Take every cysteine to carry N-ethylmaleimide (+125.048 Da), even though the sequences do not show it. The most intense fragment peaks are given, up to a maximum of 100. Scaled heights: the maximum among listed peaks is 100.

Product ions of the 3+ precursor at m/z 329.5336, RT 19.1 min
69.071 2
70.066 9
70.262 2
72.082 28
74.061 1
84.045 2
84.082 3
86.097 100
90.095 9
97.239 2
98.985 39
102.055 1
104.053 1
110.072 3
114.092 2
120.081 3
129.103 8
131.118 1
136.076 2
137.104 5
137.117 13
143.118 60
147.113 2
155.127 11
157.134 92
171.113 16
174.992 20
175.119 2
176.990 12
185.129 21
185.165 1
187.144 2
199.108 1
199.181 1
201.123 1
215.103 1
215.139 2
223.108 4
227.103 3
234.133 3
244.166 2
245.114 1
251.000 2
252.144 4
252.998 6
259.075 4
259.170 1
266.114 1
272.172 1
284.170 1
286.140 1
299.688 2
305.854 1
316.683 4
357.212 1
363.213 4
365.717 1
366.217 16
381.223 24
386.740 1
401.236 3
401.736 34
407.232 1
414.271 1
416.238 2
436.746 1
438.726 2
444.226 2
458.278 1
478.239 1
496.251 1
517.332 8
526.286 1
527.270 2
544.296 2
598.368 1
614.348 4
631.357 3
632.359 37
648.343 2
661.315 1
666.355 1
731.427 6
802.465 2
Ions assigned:
| m/z | ion |
|---|---|
| 86.097 | immonium L/I |
| 157.134 | a2 |
| 143.118 | internal AV-CO |
| 632.359 | y5 |
| 401.736 | y7^2+ |
| 72.082 | immonium V |
| 381.223 | y3 |
| 185.129 | b2 |
| 366.217 | y6^2+ |
| 171.113 | internal AV |
| 137.117 | y1-H2O |
| 155.127 | y1 |
| 70.066 | immonium P |
| 517.332 | y4 |
| 731.427 | y6 |
| 614.348 | y5-H2O |
| 316.683 | y5^2+ |
| 252.144 | internal DK(+8) |
| 363.213 | y3-H2O |
| 227.103 | internal PE |
| 802.465 | y7 |
| 84.045 | immonium E-H2O |
| 286.140 | internal AVD |
| 458.278 | y8^2+ |
| 102.055 | immonium E |
| 357.212 | y6-H2O^2+ |
| 199.108 | internal PE-CO |
| 478.239 | internal DK(+8)PE |
| 284.170 | y2 |
| 305.854 | y8^3+ |
| 215.103 | internal VD |
| 259.170 | y4^2+ |
Peptide: AIAVDK(+8)PEK(+8)
ID confidence: 99%
Modifications: a heavy SILAC label on K6 and a heavy SILAC label on K9 | Explained intensity: 74% | Bonds covered: 8 of 8 | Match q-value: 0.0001 | Measured neutral mass: 985.579 Da | Residues whose order the peaks leave open: none

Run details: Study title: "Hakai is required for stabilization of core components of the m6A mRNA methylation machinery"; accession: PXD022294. Organism: Drosophila melanogaster. Recorded for this sample: strain: S2R+; material: cells; silac mix: Hakai knockdown (heavy) vs lacZ control knockdown (light), forward. Protease used: trypsin. MS2 spectra: HCD, acquired on Q Exactive Plus.